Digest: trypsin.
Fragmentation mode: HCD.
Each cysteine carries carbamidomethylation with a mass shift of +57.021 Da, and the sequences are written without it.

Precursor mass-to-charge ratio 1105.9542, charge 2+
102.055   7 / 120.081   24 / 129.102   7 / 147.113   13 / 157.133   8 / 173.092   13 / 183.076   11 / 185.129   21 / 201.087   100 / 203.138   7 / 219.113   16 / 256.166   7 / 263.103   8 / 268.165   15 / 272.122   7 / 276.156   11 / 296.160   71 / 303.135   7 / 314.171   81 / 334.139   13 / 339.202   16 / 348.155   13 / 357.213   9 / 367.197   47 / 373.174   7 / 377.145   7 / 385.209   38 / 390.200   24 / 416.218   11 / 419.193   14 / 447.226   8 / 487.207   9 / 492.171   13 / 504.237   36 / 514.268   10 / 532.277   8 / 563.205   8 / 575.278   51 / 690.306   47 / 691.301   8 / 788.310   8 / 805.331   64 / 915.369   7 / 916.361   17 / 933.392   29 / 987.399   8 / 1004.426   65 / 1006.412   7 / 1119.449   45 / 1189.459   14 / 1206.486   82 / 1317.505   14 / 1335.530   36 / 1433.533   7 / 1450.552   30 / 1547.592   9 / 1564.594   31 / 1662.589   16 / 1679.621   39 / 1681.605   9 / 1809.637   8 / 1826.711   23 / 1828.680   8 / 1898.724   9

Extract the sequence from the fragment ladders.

The 2+ precursor at m/z 1105.9542 corresponds to a neutral mass of 2209.894 Da.

Stepping through the y ions from the C-terminus, beginning from water plus a proton (19.018):
y1 147.113: +128.095 = K
y2 276.156: +129.043 = E
y3 390.200: +114.044 = N
y4 504.237: +114.037 = N
y5 575.278: +71.041 = A
y6 690.306: +115.028 = D
y7 805.331: +115.025 = D
y8 933.392: +128.061 = Q
y9 1004.426: +71.034 = A
y10 1119.449: +115.023 = D
y11 1206.486: +87.037 = S
y12 1335.530: +129.044 = E
y13 1450.552: +115.022 = D
y14 1564.594: +114.042 = N
y15 1679.621: +115.027 = D
Last y ion to whole peptide (MH+): 531.28 = a gap (residues unknown)

Here is the b series, read from the N-terminus and starting from a proton (1.007):
b2 201.087: +200.080 = tentatively A + E, order unknown
b3 314.171: +113.084 = L/I
b4 385.209: +71.038 = A
b5 532.277: +147.068 = F

These steps get as far as [200.080]LAFDNDESDAQDDANNEK, leaving the gaps open. Each L may be isoleucine.

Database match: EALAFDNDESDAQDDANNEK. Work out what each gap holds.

Gap 200.080 -> EA (200.080)
Its calculated mass is 2209.888 Da, and the precursor gives 2209.894.

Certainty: 99%
Identified fragments:
201.087: b(2)+
1206.486: y(11)+
314.171: b(3)+
296.160: b(3)-H2O+
1004.426: y(9)+
805.331: y(7)+
575.278: y(5)+
367.197: b(4)-H2O+
690.306: y(6)+
1119.449: y(10)+
1679.621: y(15)+
385.209: b(4)+
504.237: y(4)+
1335.530: y(12)+
1564.594: y(14)+
1450.552: y(13)+
933.392: y(8)+
390.200: y(3)+
120.081: F immonium
185.129: internal AL
916.361: y(8)-NH3+
219.113: internal AF
1662.589: y(15)-NH3+
1189.459: b(11)-H2O+
492.171: internal FDND
147.113: y(1)+
173.092: a(2)+
334.139: internal AFD
183.076: b(2)-H2O+
276.156: y(2)+
514.268: b(5)-H2O+
357.213: a(4)+
157.133: internal AL-CO
447.226: internal LAFD
263.103: internal FD
987.399: b(9)-H2O+
532.277: b(5)+
788.310: y(7)-NH3+
1433.533: y(13)-NH3+
377.145: internal FDN
129.102: y(1)-H2O+
102.055: a(1)+
373.174: y(3)-NH3+
256.166: internal ALA